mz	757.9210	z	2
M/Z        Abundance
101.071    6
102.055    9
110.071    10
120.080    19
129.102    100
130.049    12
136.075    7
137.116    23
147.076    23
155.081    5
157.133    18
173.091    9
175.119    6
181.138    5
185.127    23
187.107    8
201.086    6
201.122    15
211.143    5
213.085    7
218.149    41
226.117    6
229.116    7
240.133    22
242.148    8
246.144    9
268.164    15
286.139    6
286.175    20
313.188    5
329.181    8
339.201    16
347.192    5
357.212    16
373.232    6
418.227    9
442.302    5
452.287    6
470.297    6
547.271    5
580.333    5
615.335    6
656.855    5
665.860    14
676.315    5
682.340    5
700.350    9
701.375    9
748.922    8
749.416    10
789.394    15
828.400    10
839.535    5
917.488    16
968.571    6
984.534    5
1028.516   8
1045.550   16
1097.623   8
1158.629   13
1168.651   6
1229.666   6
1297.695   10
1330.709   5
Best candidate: LATALQKLEEAEKA (99%)
Modifications: none
Calculated mass: 1513.8352 Da
Precursor error: -5.1 ppm
Matched intensity: 58%
Neutral mass: 1513.827 Da
Peak identities: 218.149: y2 +KA, 347.192: y3 +E, 418.227: y4 +A, 547.271: y5 +E, 676.315: y6 +E, 789.394: y7 +L, 917.488: y8 +K, 1045.550: y9 +Q, 1158.629: y10 +L, 1229.666: y11 +A, 615.335: y11++, 1330.709: y12 +T, 665.860: y12++, 701.375: y13++ +A, 185.127: b2 +LA, 286.175: b3 +T, 357.212: b4 +A, 470.297: b5 +L, 839.535: b8 +QKL, 968.571: b9 +E, 1097.623: b10 +E, 1168.651: b11 +A, 1297.695: b12 +E, 201.122: y2-NH3, 329.181: y3-H2O, 1028.516: y9-NH3, 656.855: y12-H2O++, 268.164: b3-H2O, 339.201: b4-H2O, 452.287: b5-H2O, 580.333: b6-H2O, 157.133: a2, 442.302: a5, 748.922: precursor-H2O++, 749.416: precursor-NH3++, 155.081: internal-AT-H2O, 173.091: internal-AT, 201.086: internal-EA, 242.148: internal-LQ, 313.188: internal-ALQ, 101.071: immonium Q, 102.055: immonium E

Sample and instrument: Organism(s): Homo sapiens. How were the ions fragmented? By HCD.